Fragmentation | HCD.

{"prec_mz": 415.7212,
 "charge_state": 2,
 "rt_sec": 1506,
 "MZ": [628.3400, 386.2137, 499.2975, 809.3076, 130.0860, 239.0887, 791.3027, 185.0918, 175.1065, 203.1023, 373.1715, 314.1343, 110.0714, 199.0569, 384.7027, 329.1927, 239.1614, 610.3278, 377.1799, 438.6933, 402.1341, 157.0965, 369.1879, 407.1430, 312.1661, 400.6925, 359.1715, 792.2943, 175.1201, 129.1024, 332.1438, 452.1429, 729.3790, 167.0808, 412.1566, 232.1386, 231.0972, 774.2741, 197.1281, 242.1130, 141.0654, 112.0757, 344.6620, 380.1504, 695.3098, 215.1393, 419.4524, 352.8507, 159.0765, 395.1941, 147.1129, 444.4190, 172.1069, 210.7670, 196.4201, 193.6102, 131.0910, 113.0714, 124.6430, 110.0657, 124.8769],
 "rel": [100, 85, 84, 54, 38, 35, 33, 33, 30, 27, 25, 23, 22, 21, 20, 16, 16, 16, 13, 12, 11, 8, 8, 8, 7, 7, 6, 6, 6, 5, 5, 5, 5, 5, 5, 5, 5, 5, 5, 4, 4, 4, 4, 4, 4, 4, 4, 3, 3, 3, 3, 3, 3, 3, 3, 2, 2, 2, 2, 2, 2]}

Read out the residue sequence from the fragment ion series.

At charge 2+, a precursor m/z of 415.7212 gives a neutral mass of 829.428 Da.

The y series goes from the C-terminus, and its starting value is water plus a proton (19.018):
y1 175.1201: +156.1023 = R
y2 232.1386: +57.0185 = G
y3 329.1927: +97.0541 = P
y4 386.2137: +57.0210 = G
y5 499.2975: +113.0838 = L/I
y6 628.3400: +129.0425 = a mass that would fit E
What remains between the final y ion and the whole peptide (MH+)? 202.10 = a gap consistent with A + M, or T + T

b ladder as read from the N-terminus, with a proton (1.007) as the base:
b2 203.1023: +202.0950 = a gap consistent with A + M, or T + T
b3 332.1438: +129.0415 = a mass that would fit E

From these steps alone: <202.0950><129.0415>LGPGR. I and L are not distinguished.

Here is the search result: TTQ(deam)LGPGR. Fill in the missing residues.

202.0950: TT, 202.095 by calculation
129.0415: Q(deam), 129.043 by calculation
Peptide mass: 829.429 Da (calculated).

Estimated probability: 99%
Peak labels: a2 at 175.1065, y1 at 175.1201, b2-H2O at 185.0918, y4++ at 193.6102, b2 at 203.1023, int. TQ(deam) at 231.0972, y2 at 232.1386, y3-NH3 at 312.1661, b3-H2O at 314.1343, y3 at 329.1927, b3 at 332.1438, y4-NH3 at 369.1879, y4 at 386.2137, y5 at 499.2975, y6 at 628.3400